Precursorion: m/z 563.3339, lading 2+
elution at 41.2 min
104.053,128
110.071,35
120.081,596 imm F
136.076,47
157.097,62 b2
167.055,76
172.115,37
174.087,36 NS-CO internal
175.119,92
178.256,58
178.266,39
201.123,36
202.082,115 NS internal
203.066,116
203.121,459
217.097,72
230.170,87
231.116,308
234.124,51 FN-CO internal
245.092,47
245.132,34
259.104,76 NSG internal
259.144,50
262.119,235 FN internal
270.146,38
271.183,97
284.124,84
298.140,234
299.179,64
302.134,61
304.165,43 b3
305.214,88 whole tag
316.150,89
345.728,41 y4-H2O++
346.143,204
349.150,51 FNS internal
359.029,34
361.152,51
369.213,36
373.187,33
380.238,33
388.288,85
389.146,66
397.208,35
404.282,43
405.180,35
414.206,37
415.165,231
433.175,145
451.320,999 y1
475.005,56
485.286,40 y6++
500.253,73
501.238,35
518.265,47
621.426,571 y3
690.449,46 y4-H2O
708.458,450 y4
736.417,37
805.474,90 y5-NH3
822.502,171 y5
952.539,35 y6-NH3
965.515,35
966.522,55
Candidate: GVFNSGLK(tmtpro)
Estimated confidence: very strong
Modifications: a TMTpro tag on K8
Chemical formula: C45[13C]7H85N11[15N]2O14
Calculated monoisotopic mass: 1124.6514 Da
Precursor mass error: +1.6 ppm
Explained intensity: 50%
Cleavages seen: 5 of 7
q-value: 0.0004
From protein: Succinate--CoA ligase [GDP-forming] subunit beta, mitochondrial (Suclg2, Q9Z2I8)
Species: Mus musculus
Observed mass: 1124.653 Da

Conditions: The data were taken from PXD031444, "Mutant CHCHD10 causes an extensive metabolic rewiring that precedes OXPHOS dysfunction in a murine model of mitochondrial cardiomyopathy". Origin (species): Mus musculus. The sample: material: heart. The peptides come from proteins digested with trypsin. Note that the data were acquired on Orbitrap Fusion Lumos with HCD fragmentation.